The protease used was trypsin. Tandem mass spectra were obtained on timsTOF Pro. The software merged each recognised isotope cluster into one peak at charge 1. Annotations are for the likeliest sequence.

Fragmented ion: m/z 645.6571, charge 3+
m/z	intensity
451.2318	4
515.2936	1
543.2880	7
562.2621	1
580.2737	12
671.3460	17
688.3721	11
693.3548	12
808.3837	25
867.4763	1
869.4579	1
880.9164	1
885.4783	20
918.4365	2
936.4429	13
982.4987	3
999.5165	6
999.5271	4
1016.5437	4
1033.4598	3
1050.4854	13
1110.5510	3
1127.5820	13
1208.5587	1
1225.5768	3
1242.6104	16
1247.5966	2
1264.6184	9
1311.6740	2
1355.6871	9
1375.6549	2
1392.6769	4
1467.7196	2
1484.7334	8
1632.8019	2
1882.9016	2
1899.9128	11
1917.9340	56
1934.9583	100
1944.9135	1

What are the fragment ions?
y3 +FER 451.2318
y4 +E 580.2737
y5 +L 693.3548
y6 +D 808.3837
y7 +Q 936.4429
y8 +N 1050.4854
y9 +K[+86.0368] 1264.6184
y10 +Q 1392.6769
b5 543.2880
b6 +Q 671.3460
b7 +K[+86.0368] 885.4783
b8 +N 999.5165
b9 +Q 1127.5820
b10 +D 1242.6104
b11 +L 1355.6871
b12 +E 1484.7334
y4-H2O 562.2621
y7-H2O 918.4365
y8-NH3 1033.4598
y9-NH3 1247.5966
y10-NH3 1375.6549
b7-H2O 867.4763
b8-NH3 982.4987
b9-NH3 1110.5510
b10-NH3 1225.5768
b12-NH3 1467.7196
a5 515.2936
precursor 1934.9583

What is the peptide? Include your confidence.
RADSLQK[+86.0368]NQDLEFER
Confidence in the match: 0.90

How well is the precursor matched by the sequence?
Expected m/z 645.6571; deviation +0.1 ppm.

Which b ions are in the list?
b5, b6, b7, b8, b9, b10, b11 and b12.

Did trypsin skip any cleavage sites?
Missed after R1; count 1.

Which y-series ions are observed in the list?
y3, y4, y5, y6, y7, y8, y9 and y10.